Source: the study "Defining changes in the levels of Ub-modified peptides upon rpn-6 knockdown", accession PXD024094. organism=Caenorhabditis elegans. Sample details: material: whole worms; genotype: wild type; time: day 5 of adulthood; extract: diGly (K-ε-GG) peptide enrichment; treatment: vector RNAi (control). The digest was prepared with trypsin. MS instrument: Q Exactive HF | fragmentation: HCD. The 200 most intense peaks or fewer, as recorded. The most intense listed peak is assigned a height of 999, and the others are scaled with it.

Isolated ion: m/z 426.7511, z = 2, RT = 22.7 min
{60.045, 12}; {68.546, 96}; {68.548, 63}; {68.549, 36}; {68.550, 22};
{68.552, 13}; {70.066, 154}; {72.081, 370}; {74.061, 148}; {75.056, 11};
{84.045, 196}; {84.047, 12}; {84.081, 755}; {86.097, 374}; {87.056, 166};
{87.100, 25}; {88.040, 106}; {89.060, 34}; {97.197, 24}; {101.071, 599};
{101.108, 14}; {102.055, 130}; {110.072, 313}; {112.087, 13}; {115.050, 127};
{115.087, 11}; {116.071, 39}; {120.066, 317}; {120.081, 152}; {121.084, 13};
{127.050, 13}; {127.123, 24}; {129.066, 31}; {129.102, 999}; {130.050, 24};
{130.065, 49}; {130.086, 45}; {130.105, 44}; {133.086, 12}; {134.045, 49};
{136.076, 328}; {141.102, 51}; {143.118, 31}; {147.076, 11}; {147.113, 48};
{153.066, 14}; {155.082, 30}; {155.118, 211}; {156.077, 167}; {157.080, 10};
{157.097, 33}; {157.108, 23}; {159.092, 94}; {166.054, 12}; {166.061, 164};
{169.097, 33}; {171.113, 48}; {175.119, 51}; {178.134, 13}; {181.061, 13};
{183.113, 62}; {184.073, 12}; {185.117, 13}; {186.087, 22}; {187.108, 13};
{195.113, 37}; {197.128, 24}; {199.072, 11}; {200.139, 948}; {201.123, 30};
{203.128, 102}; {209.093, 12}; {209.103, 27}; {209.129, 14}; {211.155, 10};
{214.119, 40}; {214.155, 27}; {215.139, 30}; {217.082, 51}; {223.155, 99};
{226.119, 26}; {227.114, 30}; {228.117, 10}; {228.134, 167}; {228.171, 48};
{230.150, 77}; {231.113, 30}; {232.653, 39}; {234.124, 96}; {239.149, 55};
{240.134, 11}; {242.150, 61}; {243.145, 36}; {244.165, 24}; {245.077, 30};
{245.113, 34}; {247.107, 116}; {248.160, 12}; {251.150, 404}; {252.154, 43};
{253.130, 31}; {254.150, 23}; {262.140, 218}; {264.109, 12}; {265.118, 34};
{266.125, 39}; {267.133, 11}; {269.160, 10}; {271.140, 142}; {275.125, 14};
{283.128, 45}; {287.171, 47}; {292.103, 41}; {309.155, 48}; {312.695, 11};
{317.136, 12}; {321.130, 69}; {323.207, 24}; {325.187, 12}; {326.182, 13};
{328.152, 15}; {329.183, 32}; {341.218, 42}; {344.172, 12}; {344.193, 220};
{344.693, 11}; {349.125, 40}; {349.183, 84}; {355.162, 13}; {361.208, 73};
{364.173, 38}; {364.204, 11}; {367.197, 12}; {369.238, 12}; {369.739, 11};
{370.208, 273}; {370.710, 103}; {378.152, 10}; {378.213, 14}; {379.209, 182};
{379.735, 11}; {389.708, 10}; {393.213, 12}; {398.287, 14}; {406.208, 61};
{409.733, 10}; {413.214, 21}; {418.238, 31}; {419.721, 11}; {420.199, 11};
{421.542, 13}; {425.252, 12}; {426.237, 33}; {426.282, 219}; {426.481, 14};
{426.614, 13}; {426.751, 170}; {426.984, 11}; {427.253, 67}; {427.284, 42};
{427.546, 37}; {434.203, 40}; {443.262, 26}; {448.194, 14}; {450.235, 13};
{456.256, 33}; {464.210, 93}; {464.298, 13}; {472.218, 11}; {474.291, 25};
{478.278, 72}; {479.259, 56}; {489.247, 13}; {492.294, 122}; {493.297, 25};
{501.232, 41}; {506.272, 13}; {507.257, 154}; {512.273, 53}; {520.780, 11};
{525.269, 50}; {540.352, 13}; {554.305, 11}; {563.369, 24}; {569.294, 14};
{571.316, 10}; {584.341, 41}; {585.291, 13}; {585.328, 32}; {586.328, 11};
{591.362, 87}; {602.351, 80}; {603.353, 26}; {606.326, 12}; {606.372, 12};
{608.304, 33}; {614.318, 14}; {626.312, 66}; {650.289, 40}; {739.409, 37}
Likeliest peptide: LHQIVKD - very strong
Modifications: none
Formula: C38H65N11O11
Calculated mass: 851.4865 Da
Error: +1.3 ppm
Explained intensity: 36%
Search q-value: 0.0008
Protein match: Fatty-acid and retinol-binding protein 1 (far-1, P34382)
Protein's organism: Caenorhabditis elegans
Neutral mass: 851.488 Da
Fragment matches:
- 134.045: y1
- 262.140: y2
- 361.208: y3
- 474.291: y4
- 602.351: y5
- 739.409: y6
- 370.208: y6++
- 251.150: b2
- 379.209: b3
- 492.294: b4
- 591.362: b5
- 245.113: y2-NH3
- 584.341: y5-H2O
- 585.328: y5-NH3
- 223.155: a2
- 464.298: a4
- 563.369: a5
- 418.238: p-NH3++
- 426.751: p++
- 341.218: int QIV
- 478.278: int HQIV
- 72.081: immonium V
- 84.045: immonium Q-NH3
- 84.081: immonium K-NH3
- 86.097: immonium L/I
- 88.040: immonium D
- 101.071: immonium Q
- 101.108: immonium K
- 110.072: immonium H
- 87.100: immonium L/I iso1
- 252.154: b2 iso1
- 370.710: y6++ iso1
- 427.253: p++ iso1
- 493.297: b4 iso1
- 586.328: y5-NH3 iso1
- 603.353: y5 iso1